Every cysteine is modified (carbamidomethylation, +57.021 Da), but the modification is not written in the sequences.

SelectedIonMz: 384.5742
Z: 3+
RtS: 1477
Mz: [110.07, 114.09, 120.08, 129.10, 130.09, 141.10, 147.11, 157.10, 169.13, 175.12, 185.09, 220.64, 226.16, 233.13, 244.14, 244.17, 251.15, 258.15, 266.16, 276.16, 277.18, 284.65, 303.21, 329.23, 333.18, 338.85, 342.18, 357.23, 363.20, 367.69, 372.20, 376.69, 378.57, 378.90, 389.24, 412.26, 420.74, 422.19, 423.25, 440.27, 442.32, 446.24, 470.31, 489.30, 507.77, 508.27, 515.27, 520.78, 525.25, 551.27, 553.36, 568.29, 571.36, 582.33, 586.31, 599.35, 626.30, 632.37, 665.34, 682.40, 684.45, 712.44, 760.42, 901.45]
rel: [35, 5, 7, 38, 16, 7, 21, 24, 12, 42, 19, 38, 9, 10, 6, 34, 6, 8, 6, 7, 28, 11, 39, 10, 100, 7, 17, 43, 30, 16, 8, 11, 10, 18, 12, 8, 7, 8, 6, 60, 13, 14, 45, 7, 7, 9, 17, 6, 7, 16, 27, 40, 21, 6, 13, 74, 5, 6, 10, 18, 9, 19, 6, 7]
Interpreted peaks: 599.35 -> b5, 440.27 -> y3, 470.31 -> b4, 357.23 -> b3, 175.12 -> y1, 303.21 -> y2, 220.64 -> y3^2+, 110.07 -> immonium H, 277.18 -> y4^2+, 553.36 -> y4, 571.36 -> a5, 712.44 -> b6, 682.40 -> y5, 389.24 -> y6-H2O^2+, 378.57 -> precursor-H2O^3+, 329.23 -> a3, 684.45 -> a6, 489.30 -> b8^2+, 251.15 -> internal LH, 582.33 -> b5-NH3, 423.25 -> y3-NH3, 266.16 -> internal HK, 244.14 -> b2
Best match: RSLLELHKR (prob. 0.99)
Chemical formula: C50H90N18O13 | Theoretical neutral mass: 1150.6935 Da | Precursor mass error: +6.3 ppm | Matched intensity: 47% | Cleavages seen: 7 of 8 | Precursor neutral mass: 1150.701 Da | Order not shown by the fragments: R1-S2

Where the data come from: Species of origin: Homo sapiens. Proteolysis was carried out with trypsin. The method of fragmentation was HCD.